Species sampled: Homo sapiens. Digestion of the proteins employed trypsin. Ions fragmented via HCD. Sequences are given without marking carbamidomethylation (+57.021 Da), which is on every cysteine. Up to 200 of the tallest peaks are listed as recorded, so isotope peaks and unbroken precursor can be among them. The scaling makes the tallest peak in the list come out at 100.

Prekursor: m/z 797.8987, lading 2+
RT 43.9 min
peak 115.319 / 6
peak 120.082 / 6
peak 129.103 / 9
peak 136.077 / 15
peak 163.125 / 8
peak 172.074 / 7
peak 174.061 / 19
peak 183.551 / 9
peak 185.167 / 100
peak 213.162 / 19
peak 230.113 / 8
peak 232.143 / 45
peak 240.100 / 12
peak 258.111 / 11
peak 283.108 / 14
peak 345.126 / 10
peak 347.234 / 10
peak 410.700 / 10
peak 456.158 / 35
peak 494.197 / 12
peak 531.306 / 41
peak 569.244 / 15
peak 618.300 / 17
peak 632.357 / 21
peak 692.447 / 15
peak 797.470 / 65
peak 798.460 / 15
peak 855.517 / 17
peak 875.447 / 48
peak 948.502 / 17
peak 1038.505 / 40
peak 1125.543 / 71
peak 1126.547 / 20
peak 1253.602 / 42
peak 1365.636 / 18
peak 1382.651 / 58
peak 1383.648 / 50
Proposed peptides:
1. VIEQSYNETWLGR - 0.99
PTMs: none | Chemical formula: C71H107N19O23 | Calculated mass: 1593.7787 Da | Precursor error: +2.6 ppm | Backbone bonds with an ion: 8 of 12 | Species: Homo sapiens | Precursor neutral mass: 1593.783 Da
Fragment ions: 185.167 is a2, 1125.543 is y9, 1382.651 is y11, 1383.648 is y11 13C, 875.447 is y7, 232.143 is y2, 1253.602 is y10, 531.306 is y4, 1038.505 is y8, 632.357 is y5, 1126.547 is y9 13C, 213.162 is b2, 618.300 is y10-H2O^2, 136.077 is imm. Y, 240.100 is internal EQ-H2O, 258.111 is internal EQ, 230.113 is internal EQ-CO